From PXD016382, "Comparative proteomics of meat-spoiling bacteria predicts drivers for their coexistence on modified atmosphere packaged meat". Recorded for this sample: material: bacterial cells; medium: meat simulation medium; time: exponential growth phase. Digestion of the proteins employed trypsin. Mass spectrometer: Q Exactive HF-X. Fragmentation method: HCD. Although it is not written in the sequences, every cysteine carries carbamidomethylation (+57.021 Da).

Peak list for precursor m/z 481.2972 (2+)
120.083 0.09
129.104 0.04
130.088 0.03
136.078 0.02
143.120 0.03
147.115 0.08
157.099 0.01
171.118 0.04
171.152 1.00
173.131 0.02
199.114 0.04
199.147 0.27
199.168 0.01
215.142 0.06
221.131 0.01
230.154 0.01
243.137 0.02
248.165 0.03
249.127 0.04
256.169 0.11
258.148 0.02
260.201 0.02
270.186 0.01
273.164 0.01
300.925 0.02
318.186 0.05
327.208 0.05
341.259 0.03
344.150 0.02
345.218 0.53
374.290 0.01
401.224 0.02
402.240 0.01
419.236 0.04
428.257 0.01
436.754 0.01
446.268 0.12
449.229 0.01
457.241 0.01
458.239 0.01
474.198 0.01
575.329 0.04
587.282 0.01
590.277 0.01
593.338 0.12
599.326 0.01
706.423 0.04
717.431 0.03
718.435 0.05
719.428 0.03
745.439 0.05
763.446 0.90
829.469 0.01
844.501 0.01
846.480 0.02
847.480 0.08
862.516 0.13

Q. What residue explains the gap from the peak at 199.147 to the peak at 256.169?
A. Peak-to-peak difference 57.022; matches glycine (G), residue mass 57.021.

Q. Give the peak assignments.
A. 171.152 is a2, 763.446 is y7, 345.218 is y3, 199.147 is b2, 862.516 is y8, 593.338 is y5, 446.268 is y4, 256.169 is b3, 120.083 is imm(F), 147.115 is y1, 745.439 is y7-H2O, 318.186 is internal GLF, 327.208 is y3-H2O, 706.423 is y6, 575.329 is y5-H2O, 129.104 is y1-H2O, 419.236 is internal GLFT, 249.127 is internal FT, 248.165 is y2, 130.088 is y1-NH3, 428.257 is y4-H2O, 270.186 is internal VGL, 844.501 is y8-H2O, 221.131 is internal FT-CO, 157.099 is internal VG, 230.154 is y2-H2O

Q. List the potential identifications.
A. {"VVGLFTPTK": 0.99}

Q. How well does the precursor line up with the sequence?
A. Expected m/z 481.2895; deviation +16.0 ppm.